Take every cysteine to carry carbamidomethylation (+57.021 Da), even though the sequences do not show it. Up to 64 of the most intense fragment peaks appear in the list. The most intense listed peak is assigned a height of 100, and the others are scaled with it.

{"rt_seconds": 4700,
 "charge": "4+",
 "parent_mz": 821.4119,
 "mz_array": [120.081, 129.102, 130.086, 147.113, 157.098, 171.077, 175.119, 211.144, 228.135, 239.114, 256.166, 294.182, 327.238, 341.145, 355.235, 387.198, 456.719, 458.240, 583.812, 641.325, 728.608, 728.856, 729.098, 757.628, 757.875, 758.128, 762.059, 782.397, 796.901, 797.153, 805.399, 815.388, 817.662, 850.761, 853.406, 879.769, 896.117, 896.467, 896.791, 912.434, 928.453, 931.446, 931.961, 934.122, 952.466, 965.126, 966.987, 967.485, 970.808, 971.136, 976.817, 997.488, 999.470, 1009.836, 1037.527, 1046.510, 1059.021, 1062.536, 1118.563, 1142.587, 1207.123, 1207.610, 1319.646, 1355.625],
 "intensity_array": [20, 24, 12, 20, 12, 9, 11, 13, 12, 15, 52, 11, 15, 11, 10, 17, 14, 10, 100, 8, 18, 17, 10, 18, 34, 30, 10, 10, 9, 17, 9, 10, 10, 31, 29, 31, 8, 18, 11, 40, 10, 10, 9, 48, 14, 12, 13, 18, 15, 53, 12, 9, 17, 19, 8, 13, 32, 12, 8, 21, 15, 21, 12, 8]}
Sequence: VGVVQYSHEGTFEAIRLDDERVNSLSSFK
Confidence: 0.90
Elemental formula: C144H224N40O48 | Precursor error: -4.0 ppm | Share of listed intensity explained: 50% | Cleavages seen: 11 of 28 | From protein: Collagen alpha-2(VI) chain (Col6a2, Q02788) | Precursor neutral mass: 3281.618 Da
Fragment matches:
y1 147.11
y2 294.18
y10++ 583.81
y11++ 641.33
y20++ 1142.59
y20+++ 762.06
y22+++ 850.76
y23+++ 879.77
y24+++ 934.12
y25+++ 976.82
y26+++ 1009.84
y26++++ 757.63
y27++++ 782.40
b2 157.10
b3 256.17
b4 355.24
b19++ 1059.02
y1-NH3 130.09
a2 129.10
a4 327.24
internal-VQ 228.14
Imm-F 120.08
y26++++ iso1 757.88
y26++++ iso2 758.13

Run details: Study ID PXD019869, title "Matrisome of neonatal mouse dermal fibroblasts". The sample was prepared from Mus musculus. The study compares the protein composition of extracellular matrices deposited in vitro by neonatal mouse dermal fibroblasts from wild-type, Spag17 heterozygous and Spag17 knockout mice. Cell-derived matrices were decellularized and analysed by label-free LC-MS/MS proteomics. Conditions of this sample: material: extracellular matrix deposited by neonatal dermal fibroblasts; genotype: wild type; extract: decellularized matrix, urea solubilized, deglycosylated, Lys-C/trypsin digest. Proteolytic enzyme: trypsin. The mass spectrometer was LTQ Orbitrap Velos.